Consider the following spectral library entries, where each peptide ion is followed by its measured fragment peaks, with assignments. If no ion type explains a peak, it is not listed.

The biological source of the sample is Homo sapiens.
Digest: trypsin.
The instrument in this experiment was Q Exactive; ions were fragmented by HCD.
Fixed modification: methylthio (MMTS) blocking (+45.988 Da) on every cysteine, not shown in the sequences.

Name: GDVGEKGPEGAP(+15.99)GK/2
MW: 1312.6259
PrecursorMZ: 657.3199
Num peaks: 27
129.102 453 y1-18
130.086 94 y1-17
143.081 26 P(+15.99)G-28 internal
147.113 248 y1
157.097 34 VG internal
171.077 94 P(+15.99)G internal
186.124 98 y2-18
187.071 32 GE internal
204.134 242 y2
244.130 24 a3
284.124 74 GPE internal
299.171 145 y3-18
317.182 999 y3
329.147 39 b4
388.217 25 y4
420.212 29 y9-17(2+)
428.730 36 y9(2+)
445.239 101 y5
458.189 27 b5
571.293 88 y12(2+)
571.799 105 y12(2+)+i
643.300 29 b7
671.334 96 y7
728.355 248 y8
856.448 76 y9
997.452 78 b11
1042.512 33 y11
Est. probability: 0.90